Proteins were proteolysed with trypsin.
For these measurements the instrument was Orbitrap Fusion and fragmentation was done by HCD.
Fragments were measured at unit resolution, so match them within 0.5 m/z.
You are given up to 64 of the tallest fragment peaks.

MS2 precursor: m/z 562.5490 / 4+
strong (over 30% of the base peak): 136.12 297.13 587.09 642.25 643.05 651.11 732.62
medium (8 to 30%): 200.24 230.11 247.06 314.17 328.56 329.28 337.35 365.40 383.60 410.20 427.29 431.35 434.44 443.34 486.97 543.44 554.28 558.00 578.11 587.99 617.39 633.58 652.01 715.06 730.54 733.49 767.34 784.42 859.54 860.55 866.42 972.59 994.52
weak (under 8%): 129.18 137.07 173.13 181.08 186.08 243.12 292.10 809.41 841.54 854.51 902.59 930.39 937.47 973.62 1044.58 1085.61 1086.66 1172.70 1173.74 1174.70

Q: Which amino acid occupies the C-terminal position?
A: Lysine, written K.

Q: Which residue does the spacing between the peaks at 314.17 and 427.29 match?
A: Gap 113.12: leucine or isoleucine (L/I), residue mass 113.08.

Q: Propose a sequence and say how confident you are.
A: QGQIDNQYQSLLELGEKRK - 0.99

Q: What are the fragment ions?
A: 129.18 is y(1)-H2O, 136.12 is imm Y, 186.08 is b(2), 297.13 is b(3)-NH3, 314.17 is b(3), 410.20 is b(4)-NH3, 427.29 is b(4), 431.35 is y(3), 434.44 is y(11)³⁺, 486.97 is y(8)²⁺, 543.44 is y(9)²⁺ or y(4)-NH3, 578.11 is y(10)-H2O²⁺, 587.09 is y(10)²⁺, 617.39 is y(5), 651.11 is y(11)²⁺, 730.54 is y(6), 732.62 is y(12)²⁺, 767.34 is b(7)-NH3, 784.42 is b(7), 841.54 is y(7)-H2O, 859.54 is y(7), 860.55 is y(7)+i, 930.39 is b(8)-NH3, 972.59 is y(8), 973.62 is y(8)+i, 1085.61 is y(9), 1086.66 is y(9)+i, 1172.70 is y(10), 1173.74 is y(10)+i

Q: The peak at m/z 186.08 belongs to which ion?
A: The signal at m/z 186.08 is annotated b(2): the first 2 residues (QG), charge 1+.

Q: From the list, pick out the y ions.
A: y3, y5, y6, y7, y8, y9, y10, y11 and y12.